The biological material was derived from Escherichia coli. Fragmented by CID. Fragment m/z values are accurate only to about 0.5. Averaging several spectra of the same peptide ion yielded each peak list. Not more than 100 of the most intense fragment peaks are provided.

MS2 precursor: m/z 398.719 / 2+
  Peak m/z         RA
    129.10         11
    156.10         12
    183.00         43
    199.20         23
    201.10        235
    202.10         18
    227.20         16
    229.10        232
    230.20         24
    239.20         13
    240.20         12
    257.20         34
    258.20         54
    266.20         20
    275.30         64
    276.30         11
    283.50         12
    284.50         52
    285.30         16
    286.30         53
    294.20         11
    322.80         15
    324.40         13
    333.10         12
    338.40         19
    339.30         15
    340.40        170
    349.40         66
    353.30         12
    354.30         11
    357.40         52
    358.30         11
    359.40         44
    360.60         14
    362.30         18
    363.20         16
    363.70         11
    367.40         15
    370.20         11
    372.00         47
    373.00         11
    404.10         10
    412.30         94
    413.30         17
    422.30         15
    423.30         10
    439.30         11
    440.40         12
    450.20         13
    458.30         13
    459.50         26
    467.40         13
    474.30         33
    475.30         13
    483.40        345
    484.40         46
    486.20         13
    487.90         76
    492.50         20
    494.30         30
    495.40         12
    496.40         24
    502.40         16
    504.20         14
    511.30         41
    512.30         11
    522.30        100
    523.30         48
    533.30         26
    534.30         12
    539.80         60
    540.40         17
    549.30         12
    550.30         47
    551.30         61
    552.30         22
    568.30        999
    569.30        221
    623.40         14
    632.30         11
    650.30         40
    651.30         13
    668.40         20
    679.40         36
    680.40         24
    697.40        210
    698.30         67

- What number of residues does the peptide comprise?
  7 amino acid residues.

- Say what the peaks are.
  275.30: y2, 412.30: y3, 511.30: y4, 568.30: y5, 697.40: y6, 229.10: b2, 286.30: b3, 522.30: b5, 650.30: b6, 257.20: y2-H2O, 551.30: y5-NH3, 679.40: y6-H2O, 340.40: y6-H2O^2, 201.10: a2, 413.30: y3 M+1, 512.30: y4 M+1, 552.30: y5-NH3 M+1, 569.30: y5 M+1, 651.30: b6 M+1, 698.30: y6 M+1

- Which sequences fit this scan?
  #1 VEGVHQK - 99%

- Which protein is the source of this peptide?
  D-3-phosphoglycerate dehydrogenase (serA, P0A9T0), residues 16 to 22.